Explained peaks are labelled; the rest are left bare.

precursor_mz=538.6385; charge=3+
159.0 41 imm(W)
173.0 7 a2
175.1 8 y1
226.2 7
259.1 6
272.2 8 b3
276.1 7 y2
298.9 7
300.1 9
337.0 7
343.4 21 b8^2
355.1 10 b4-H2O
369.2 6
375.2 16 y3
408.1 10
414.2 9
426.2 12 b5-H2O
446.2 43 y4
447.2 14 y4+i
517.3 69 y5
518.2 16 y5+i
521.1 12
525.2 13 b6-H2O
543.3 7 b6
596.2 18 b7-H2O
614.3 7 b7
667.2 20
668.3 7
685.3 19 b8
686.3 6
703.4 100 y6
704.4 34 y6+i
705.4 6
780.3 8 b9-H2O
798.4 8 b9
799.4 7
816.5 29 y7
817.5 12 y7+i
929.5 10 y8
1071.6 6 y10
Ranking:
  EAATAVAALLWAAVTR (99%)
Formula: C73H120N20O21
Theoretical neutral mass: 1612.8937 Da
Error: -0.0 ppm
Matched intensity: 82%
Source protein: Ryanodine receptor 1 (RYR1, P21817)
Protein positions: 4327-4342
Order not shown by the fragments: E1-A3, T4-V6

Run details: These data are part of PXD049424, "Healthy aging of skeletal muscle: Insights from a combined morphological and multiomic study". Species: Homo sapiens. Experimental condition: material: skeletal muscle biopsy; clinical group: healthy (no neuromuscular disorder); extract: whole tissue protein lysate, tryptic digest. Cleavage enzyme: trypsin. The peptide ions were fragmented by HCD; the mass spectrometer was Orbitrap Fusion Lumos. Low-resolution MS/MS; allow 0.5 m/z on fragment masses.